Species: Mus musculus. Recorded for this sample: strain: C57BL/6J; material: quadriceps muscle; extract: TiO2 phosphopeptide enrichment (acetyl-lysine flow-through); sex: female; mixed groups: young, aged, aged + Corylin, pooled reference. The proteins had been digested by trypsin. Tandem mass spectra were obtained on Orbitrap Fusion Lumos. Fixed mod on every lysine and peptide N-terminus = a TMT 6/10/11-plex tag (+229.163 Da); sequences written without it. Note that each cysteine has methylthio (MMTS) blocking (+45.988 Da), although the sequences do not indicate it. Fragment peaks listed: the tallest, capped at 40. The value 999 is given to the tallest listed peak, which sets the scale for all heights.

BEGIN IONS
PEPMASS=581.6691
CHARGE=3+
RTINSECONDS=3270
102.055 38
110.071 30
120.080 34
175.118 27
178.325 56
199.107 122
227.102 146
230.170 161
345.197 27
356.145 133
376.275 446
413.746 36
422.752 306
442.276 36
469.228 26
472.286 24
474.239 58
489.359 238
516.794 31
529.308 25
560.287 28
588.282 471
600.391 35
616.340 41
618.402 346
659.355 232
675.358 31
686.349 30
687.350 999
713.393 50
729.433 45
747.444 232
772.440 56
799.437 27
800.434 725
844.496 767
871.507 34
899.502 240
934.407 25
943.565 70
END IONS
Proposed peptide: DENVIVPEEIK [99%]
PTMs: only the fixed ones
Formula: C72[13C]8H133N15[15N]2O25
Monoisotopic mass: 1741.9868 Da
Species: Mus musculus
Precursor neutral mass: 1741.985 Da
Peak annotations: 376.28 y1 +K, 489.36 y2 +I, 618.40 y3 +E, 747.44 y4 +E, 844.50 y5 +P, 422.75 y5++, 943.57 y6 +V, 472.29 y6++, 345.20 b1 +D, 474.24 b2 +E, 588.28 b3 +N, 687.35 b4 +V, 800.43 b5 +I, 899.50 b6 +V, 600.39 y3-H2O, 729.43 y4-H2O, 413.75 y5-H2O++, 560.29 a3, 659.36 a4, 772.44 a5, 871.51 a6, 199.11 internal PE-CO, 227.10 internal PE, 356.15 internal PEE, 469.23 internal PEEI, 102.06 immonium E, 230.17 tag ion